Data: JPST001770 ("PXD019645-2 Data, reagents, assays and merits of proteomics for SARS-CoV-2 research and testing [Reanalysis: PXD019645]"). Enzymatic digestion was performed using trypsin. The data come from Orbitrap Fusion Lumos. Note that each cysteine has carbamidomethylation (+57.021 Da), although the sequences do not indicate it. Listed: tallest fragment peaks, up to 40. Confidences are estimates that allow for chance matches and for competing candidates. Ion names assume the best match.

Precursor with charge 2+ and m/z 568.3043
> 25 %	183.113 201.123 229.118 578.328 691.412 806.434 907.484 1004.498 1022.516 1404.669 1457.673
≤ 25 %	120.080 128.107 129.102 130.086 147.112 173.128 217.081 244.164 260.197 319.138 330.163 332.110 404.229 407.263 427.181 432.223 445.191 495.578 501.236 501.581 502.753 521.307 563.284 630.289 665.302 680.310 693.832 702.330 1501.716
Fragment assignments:
mz,ion
120.080,immonium F
129.102,y1-H2O
130.086,y1-NH3
147.112,y1
201.123,a2
217.081,internal-DT
229.118,b2
260.197,y2
319.138,internal-GNF
330.163,b3
332.110,internal-DTD
407.263,y3
427.181,b4-H2O
432.223,internal-IGNF
445.191,b4
502.753,y9-H2O^2
521.307,y4
578.328,y5
691.412,y6
806.434,y7
907.484,y8
1004.498,y9-H2O
1022.516,y9
Top candidate: LDTDIGNFLK
Posterior probability: 0.99
Modifications: none
Molecular formula: C51H82N12O17
Theoretical neutral mass: 1134.5921 Da
Precursor mass error: +1.7 ppm
Explained intensity: 74%
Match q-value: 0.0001